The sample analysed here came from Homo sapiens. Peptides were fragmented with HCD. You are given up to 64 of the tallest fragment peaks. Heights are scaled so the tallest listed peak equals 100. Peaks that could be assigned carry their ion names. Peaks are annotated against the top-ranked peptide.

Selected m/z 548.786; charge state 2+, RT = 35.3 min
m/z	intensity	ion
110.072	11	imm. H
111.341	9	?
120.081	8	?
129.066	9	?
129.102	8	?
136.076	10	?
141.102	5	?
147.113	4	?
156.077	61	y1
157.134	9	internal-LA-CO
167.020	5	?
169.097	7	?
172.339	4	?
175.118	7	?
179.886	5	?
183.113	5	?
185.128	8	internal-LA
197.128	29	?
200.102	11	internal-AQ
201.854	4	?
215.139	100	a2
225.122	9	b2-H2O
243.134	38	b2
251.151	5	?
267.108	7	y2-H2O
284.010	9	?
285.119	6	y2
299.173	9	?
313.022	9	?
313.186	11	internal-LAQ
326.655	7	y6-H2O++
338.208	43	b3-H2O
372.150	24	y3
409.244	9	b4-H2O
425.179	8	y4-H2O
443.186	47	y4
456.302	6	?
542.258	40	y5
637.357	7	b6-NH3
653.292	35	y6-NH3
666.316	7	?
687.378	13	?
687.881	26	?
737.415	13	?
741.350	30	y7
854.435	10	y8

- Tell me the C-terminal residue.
  The residue is histidine (H).

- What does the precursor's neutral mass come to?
  1095.557 Da, obtained as 2 × (m/z − 1.00728).

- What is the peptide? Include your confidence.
  EILAQVASEH (confident)

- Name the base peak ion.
  m/z 215.139 is labelled a2, which refers to the first 2 residues (EI), charge 1+, minus CO.

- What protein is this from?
  SWI/SNF-related matrix-associated actin-dependent regulator of chromatin subfamily E member 1-related (HMG20B, Q9P0W2), residues 307 to 316.

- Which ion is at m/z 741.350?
  That's y7 at m/z 741.350, in other words the last 7 residues (AQVASEH), charge 1+.